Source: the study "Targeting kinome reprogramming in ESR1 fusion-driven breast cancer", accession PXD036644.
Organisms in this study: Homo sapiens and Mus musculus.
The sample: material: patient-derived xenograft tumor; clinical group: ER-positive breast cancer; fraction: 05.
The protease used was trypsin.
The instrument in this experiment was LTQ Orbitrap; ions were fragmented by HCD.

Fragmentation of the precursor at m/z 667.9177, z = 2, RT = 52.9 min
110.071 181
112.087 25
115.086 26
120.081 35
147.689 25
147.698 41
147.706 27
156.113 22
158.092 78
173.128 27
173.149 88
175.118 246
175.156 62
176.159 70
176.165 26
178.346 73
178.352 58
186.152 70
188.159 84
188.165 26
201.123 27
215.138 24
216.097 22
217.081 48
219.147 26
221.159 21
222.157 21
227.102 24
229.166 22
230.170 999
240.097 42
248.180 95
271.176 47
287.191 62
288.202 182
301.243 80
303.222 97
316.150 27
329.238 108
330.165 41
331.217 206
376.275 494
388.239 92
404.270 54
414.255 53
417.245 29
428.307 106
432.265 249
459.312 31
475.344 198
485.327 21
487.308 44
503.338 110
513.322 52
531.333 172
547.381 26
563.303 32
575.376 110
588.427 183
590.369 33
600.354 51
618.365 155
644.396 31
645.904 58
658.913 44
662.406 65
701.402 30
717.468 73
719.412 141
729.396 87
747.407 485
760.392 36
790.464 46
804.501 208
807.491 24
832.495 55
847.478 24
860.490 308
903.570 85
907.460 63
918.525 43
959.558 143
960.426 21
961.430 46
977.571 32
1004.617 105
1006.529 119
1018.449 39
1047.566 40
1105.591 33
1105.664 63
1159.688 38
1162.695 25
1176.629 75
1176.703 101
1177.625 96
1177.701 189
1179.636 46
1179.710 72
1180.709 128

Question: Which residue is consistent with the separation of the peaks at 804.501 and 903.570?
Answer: The gap is 99.069, which matches valine (V), residue mass 99.068.

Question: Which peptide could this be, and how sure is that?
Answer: (tmt)-TTVSELVK(tmt) - 99%

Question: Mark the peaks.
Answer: y1 376.275; y2 475.344; y3 588.427; y4 717.468; y5 804.501; y6 903.570; y7 1004.617; b1 331.217; b2 432.265; b3 531.333; b4 618.365; b5 747.407; b6 860.490; b7 959.558; b2-H2O 414.255; b3-H2O 513.322; b4-H2O 600.354; b5-H2O 729.396; a1 303.222; a2 404.270; a3 503.338; a4 590.369; a5 719.412; a6 832.495; prec-H2O^2 658.913; int. VSE 316.150; int. SEL 330.165; whole tag 230.170

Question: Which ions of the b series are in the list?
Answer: b1, b2, b3, b4, b5, b6 and b7.